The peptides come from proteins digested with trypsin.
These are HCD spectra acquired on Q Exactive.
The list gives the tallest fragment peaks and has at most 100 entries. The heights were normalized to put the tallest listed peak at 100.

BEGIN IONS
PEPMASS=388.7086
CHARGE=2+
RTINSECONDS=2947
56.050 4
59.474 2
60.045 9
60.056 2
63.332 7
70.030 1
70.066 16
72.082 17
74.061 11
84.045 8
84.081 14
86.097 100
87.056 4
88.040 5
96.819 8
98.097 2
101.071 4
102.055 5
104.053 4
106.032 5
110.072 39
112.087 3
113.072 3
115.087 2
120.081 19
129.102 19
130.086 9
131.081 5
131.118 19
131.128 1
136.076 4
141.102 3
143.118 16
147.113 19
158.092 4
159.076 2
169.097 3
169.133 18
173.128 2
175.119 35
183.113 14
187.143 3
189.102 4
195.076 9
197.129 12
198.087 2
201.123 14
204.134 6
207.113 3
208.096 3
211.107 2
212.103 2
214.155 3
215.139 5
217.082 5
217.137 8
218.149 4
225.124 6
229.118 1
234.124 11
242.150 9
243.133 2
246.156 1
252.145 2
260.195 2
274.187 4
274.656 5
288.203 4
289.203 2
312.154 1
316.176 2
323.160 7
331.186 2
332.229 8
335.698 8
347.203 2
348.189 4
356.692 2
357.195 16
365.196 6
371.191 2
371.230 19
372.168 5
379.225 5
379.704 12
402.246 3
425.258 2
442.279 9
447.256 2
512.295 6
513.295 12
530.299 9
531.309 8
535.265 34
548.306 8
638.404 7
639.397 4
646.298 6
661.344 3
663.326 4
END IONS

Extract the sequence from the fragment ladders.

With m/z 388.7086 and charge 2+, the precursor has a neutral mass of 775.403 Da.

We read the y series from the C-terminus, starting from water plus a proton (19.018):
y1 175.119: +156.101 = R
y2 246.156: +71.037 = A
y3 347.203: +101.047 = T
y5 535.265: +188.062 = possibly G + M, or S + T (order not shown)
y6 663.326: +128.061 = Q
Taking the last y ion from MH+ leaves 113.08 = L/I

Combined: LQ<gap 188.062>TAR. These steps give only the mass of each gap. L = Leu or Ile.

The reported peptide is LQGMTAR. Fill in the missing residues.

Gap 188.062 -> GM (188.062)
Whole peptide: calculated 775.401 Da, measured 775.403.

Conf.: good, 95%
Explained peaks: immonium T at 74.061; immonium Q-NH3 at 84.045; immonium L/I at 86.097; immonium Q at 101.071; immonium M at 104.053; immonium R-NH3 at 112.087; y1-NH3 at 158.092; y1 at 175.119; a2 at 214.155; b2-NH3 at 225.124; b2 at 242.150; y2 at 246.156; y6-H2O 2+ at 323.160; y3 at 347.203; precursor-H2O 2+ at 379.704; y5 at 535.265; y6-NH3 at 646.298; y6 at 663.326